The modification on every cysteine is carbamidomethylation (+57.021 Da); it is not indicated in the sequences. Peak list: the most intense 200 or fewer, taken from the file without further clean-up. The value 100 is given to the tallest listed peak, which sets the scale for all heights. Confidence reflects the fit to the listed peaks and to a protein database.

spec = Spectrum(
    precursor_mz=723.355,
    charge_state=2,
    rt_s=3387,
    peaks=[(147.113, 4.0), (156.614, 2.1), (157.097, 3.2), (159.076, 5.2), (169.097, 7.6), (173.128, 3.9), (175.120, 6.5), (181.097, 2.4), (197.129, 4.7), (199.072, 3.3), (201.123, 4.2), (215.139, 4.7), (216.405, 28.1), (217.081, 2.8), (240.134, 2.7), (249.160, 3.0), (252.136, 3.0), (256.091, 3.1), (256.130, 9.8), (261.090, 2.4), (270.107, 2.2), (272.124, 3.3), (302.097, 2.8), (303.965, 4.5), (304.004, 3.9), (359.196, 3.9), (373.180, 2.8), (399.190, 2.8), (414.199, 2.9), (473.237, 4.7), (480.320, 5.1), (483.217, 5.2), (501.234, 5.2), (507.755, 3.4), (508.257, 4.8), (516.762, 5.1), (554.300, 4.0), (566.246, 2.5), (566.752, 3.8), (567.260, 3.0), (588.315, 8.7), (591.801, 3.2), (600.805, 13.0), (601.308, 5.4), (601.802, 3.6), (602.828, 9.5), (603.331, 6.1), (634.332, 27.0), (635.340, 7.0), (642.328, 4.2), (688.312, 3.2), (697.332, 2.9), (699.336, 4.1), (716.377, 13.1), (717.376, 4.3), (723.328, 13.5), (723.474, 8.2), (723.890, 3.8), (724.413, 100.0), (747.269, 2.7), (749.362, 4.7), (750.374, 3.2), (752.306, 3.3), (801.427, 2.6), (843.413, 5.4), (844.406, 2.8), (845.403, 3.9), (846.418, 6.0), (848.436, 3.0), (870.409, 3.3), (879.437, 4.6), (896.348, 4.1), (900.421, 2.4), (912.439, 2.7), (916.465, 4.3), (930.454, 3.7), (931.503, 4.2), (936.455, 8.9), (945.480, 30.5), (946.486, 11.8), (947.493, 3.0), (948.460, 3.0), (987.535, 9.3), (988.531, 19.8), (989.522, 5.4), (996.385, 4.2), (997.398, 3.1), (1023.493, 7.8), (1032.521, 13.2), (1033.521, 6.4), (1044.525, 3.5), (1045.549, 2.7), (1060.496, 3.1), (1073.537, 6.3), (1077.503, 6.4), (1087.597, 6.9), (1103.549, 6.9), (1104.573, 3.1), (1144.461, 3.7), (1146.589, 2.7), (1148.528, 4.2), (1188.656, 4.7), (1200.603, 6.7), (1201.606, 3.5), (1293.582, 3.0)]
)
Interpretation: SGTPASPVDPFQSR - 99%
Calculated monoisotopic mass: 1444.6947 Da | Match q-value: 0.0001 | Organism: Bos taurus | Measured neutral mass: 1444.695 Da | Order taken from the database: S1-T3, P10-S13
Peak labels: y8 945.480; y5 634.332; y9 1032.521; y11²⁺ 600.805; y8 iso1 946.486; internal GTP 256.130; y5 iso1 635.340; y10 1103.549; y11 1200.603; y1 175.120; y9 iso1 1033.521; y11²⁺ iso1 601.308; b6 501.234; b6-H2O 483.217; y9²⁺ 516.762; a6 473.237; y6 749.362; y12-H2O²⁺ 642.328; y11 iso1 1201.606; y9-H2O²⁺ 507.755; y11-H2O²⁺ 591.801; y8 iso2 947.493; y7 848.436; b5 414.199; y3-NH3 373.180; internal SPVD 399.190

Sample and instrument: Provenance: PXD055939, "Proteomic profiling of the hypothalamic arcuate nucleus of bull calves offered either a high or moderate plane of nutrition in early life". Organism: Bos taurus. Sample details: material: hypothalamic arcuate nucleus. Proteolysis: trypsin. Instrument and fragmentation method: Q Exactive HF, HCD.